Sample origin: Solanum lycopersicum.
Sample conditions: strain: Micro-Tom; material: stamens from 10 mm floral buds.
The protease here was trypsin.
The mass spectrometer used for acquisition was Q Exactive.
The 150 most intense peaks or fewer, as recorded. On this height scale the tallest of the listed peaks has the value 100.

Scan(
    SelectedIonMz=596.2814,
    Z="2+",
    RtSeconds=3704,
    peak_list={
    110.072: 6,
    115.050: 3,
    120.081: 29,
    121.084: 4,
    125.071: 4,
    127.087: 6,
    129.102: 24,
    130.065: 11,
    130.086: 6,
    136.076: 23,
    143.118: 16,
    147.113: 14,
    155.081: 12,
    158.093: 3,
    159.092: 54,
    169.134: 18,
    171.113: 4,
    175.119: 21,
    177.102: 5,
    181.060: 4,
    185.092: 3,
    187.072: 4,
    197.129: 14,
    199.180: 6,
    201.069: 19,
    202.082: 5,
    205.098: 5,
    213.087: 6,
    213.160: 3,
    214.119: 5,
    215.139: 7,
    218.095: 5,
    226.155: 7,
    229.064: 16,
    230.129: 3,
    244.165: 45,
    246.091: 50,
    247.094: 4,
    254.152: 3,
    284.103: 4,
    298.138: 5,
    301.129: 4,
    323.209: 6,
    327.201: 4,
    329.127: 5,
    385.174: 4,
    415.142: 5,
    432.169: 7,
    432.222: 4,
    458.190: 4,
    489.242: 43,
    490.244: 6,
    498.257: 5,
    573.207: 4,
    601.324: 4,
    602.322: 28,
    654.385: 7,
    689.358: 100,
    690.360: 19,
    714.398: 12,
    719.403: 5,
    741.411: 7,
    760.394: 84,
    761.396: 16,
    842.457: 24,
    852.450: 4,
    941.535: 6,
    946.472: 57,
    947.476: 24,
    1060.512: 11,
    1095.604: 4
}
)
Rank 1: MNWASLGAGER (secure)
Share of listed intensity explained: 59%
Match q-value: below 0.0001
Protein match: RRM domain-containing protein (A0A3Q7HFB7)
Location: 156-166
Taxon: Solanum lycopersicum
Observed mass: 1190.548 Da
Order taken from the database: A8-E10
Peak identities: y1 +R = 175.119, y4 +AGE = 432.222, y5 +G = 489.242, y6 +L = 602.322, y7 +S = 689.358, y8 +A = 760.394, y9 +W = 946.472, y10 +N = 1060.512, b2 +MN = 246.091, b3 +W = 432.169, y1-17 = 158.093, b2-17 = 229.064, b3-17 = 415.142, b5-17 = 573.207, a2 = 218.095, int(LG-28) = 143.118, int(LG) = 171.113, int(GE) = 187.072, int(NW) = 301.129, immonium W = 159.092, b2 isotope = 247.094, y5 isotope = 490.244, y7 isotope = 690.360, y8 isotope = 761.396, y9 isotope = 947.476